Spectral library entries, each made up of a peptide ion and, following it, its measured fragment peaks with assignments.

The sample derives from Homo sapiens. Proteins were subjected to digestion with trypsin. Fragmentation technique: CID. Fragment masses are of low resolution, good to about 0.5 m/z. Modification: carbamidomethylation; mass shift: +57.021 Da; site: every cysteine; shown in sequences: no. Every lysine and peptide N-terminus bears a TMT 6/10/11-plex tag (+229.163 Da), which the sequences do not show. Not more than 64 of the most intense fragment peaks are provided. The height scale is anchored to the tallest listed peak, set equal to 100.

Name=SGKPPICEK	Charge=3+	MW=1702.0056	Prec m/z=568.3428
#mass, relative abundance, annotation
230.19, 13, 
289.23, 1, 
315.24, 1, 
317.23, 2, b1
343.26, 2, 
352.35, 8, 
366.21, 10, b3 2+
366.91, 2, 
376.29, 9, y1
391.27, 1, 
392.85, 1, 
414.71, 2, b4 2+
448.25, 1, 
449.39, 3, 
486.89, 11, y6 2+
502.20, 2, 
505.25, 7, y2
506.06, 13, 
515.64, 2, 
516.33, 2, 
516.98, 1, 
518.20, 1, 
519.91, 16, b6 2+
536.54, 8, 
538.31, 3, 
545.25, 4, 
546.40, 2, 
547.40, 3, 
550.26, 2, 
552.10, 2, 
553.42, 2, 
554.66, 2, 
556.29, 2, 
558.44, 2, 
559.47, 6, 
562.43, 8, 
573.29, 1, 
574.27, 4, 
576.34, 2, 
591.14, 3, 
599.94, 3, b7 2+
618.29, 2, 
650.40, 2, 
665.08, 23, 
666.34, 3, 
673.49, 6, 
689.15, 1, 
694.09, 9, y8 2+
703.40, 2, 
728.51, 3, 
731.55, 9, b3
737.46, 15, 
760.04, 1, 
764.77, 9, 
766.13, 3, 
773.51, 100, 
774.88, 30, 
778.32, 3, y4
793.27, 4, 
875.35, 3, y5
972.63, 16, y6
977.34, 2, 
978.42, 3, 
979.36, 2, 
How sure: secure, 99%